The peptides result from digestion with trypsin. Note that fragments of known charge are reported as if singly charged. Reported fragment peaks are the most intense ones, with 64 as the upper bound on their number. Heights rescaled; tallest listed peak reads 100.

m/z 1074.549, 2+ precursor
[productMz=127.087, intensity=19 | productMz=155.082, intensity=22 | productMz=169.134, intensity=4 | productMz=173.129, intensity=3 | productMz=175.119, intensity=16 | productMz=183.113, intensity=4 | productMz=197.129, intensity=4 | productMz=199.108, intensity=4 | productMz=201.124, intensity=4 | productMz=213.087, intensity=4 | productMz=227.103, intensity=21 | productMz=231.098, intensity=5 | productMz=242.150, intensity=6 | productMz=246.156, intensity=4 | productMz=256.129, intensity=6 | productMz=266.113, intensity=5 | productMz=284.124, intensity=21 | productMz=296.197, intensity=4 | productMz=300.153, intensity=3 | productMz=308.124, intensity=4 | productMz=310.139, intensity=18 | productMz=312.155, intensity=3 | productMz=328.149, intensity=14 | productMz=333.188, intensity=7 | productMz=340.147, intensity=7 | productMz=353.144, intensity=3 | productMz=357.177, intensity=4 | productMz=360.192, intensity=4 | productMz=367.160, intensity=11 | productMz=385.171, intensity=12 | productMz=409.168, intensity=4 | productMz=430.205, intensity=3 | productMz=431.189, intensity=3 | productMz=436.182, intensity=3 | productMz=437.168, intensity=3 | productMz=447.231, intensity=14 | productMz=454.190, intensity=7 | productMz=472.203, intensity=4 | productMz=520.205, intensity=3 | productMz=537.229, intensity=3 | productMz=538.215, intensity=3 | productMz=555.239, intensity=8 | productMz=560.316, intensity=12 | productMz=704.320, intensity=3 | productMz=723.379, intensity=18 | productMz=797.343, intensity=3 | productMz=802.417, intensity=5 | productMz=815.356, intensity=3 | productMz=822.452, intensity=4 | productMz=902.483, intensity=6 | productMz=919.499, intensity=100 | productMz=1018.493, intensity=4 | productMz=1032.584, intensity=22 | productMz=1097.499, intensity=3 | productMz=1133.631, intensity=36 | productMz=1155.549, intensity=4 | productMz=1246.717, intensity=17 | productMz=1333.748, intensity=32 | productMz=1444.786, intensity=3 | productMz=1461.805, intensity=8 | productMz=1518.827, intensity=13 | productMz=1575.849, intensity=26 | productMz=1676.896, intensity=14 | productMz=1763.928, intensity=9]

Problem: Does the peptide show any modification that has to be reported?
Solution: Nope.

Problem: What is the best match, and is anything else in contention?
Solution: GPETSTGGQSLTLPVYLNSAR [99%]

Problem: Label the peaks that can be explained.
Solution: 175.12 (y1+), 246.16 (y2+), 333.19 (y3+), 447.23 (y4+), 560.32 (y5+), 723.38 (y6+), 822.45 (y7+), 919.50 (y8+), 1032.58 (y9+), 1133.63 (y10+), 1246.72 (y11+), 1333.75 (y12+), 1461.81 (y13+), 1518.83 (y14+), 1575.85 (y15+), 1676.90 (y16+), 1763.93 (y17+), 155.08 (b2+), 284.12 (b3+), 385.17 (b4+), 472.20 (b5+), 815.36 (b9+), 430.21 (y4-NH3+), 1444.79 (y13-NH3+), 266.11 (b3-H2O+), 367.16 (b4-H2O+), 454.19 (b5-H2O+), 555.24 (b6-H2O+), 797.34 (b9-H2O+), 127.09 (a2+), 256.13 (a3+), 357.18 (a4+), 169.13 (int(PV-CO)), 173.13 (int(SL-CO)), 183.11 (int(SL-H2O)), 197.13 (int(PV)), 199.11 (int(PE-CO)), 201.12 (int(SL)), 213.09 (int(ET-H2O)), 227.10 (int(PE)), 231.10 (int(ET)), 310.14 (int(PET-H2O)), 328.15 (int(PET)), 360.19 (int(PVY))

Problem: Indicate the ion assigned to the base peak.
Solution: What appears at m/z 919.499 is y8+, namely the last 8 residues (PVYLNSAR), charge 1+.

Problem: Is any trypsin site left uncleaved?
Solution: There are none.